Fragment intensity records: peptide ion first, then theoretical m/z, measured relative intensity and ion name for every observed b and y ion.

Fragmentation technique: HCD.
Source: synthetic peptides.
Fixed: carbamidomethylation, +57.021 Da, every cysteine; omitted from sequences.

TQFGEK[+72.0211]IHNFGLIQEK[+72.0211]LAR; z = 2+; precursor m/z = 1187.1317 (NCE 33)
    175.119 ... 1000 y1
    230.114 ... 699 b2
    246.156 ... 198 y2
    559.356 ... 353 y4
    563.246 ... 242 b5
    816.457 ... 230 y6
    1099.647 ... 285 y9
    1360.758 ... 249 y11
    1497.817 ... 385 y12

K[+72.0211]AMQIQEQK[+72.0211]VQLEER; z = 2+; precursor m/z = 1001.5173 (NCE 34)
    175.119 ... 466 y1
    272.160 ... 840 b2
    304.162 ... 411 y2
    403.201 ... 894 b3
    433.204 ... 239 y3
    531.260 ... 325 b4
    546.288 ... 252 y4
    644.344 ... 83 b5
    674.347 ... 444 y5
    773.415 ... 349 y6
    973.531 ... 349 y7
    1101.590 ... 329 y8
    1230.632 ... 511 y9
    1358.691 ... 1000 y10
    1471.775 ... 520 y11
    1599.834 ... 224 y12
    1730.874 ... 141 y13

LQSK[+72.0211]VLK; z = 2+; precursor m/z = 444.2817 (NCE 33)
    147.113 ... 259 y1
    242.150 ... 198 b2
    260.197 ... 296 y2
    323.710 ... 6 y5(2+)
    329.182 ... 17 b3
    359.265 ... 213 y3
    387.740 ... 12 y6(2+)
    529.298 ... 13 b4
    559.381 ... 114 y4
    628.366 ... 21 b5
    646.413 ... 1000 y5
    774.472 ... 365 y6

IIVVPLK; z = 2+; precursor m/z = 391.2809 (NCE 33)
    147.113 ... 1000 y1
    227.175 ... 992 b2
    260.197 ... 218 y2

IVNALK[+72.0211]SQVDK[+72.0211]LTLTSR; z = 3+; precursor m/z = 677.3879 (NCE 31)
    175.119 ... 457 y1
    213.160 ... 171 b2
    262.151 ... 166 y2
    327.203 ... 240 b3
    345.711 ... 17 y6(2+)
    356.224 ... 81 b6(2+)
    363.199 ... 345 y3
    398.240 ... 282 b4
    399.740 ... 29 b7(2+)
    445.769 ... 21 y7(2+)
    476.283 ... 273 y4
    503.282 ... 29 y8(2+)
    511.324 ... 72 b5
    513.303 ... 40 b9(2+)
    552.817 ... 45 y9(2+)
    570.817 ... 91 b10(2+)
    577.330 ... 1000 y5
    690.414 ... 337 y6
    711.440 ... 164 b6
    727.417 ... 60 b12(2+)
    798.472 ... 67 b7
    890.531 ... 136 y7
    909.502 ... 47 y15(2+)
    928.522 ... 55 b16(2+)
    1005.557 ... 314 y8
    1025.599 ... 51 b9
    1104.626 ... 153 y9
    1140.626 ... 111 b10
    1232.684 ... 95 y10
    1319.717 ... 60 y11
    1519.833 ... 59 y12

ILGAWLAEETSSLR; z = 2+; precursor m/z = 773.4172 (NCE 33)
    175.119 ... 241 y1
    227.175 ... 243 b2
    284.197 ... 362 b3
    288.203 ... 29 y2
    355.234 ... 92 b4
    375.235 ... 40 y3
    411.204 ... 43 y7(2+)
    462.267 ... 66 y4
    541.313 ... 107 b5
    563.315 ... 167 y5
    692.357 ... 192 y6
    821.400 ... 345 y7
    892.437 ... 1000 y8
    1005.521 ... 727 y9
    1191.600 ... 543 y10
    1262.638 ... 84 y11
    1319.659 ... 618 y12
    1432.743 ... 55 y13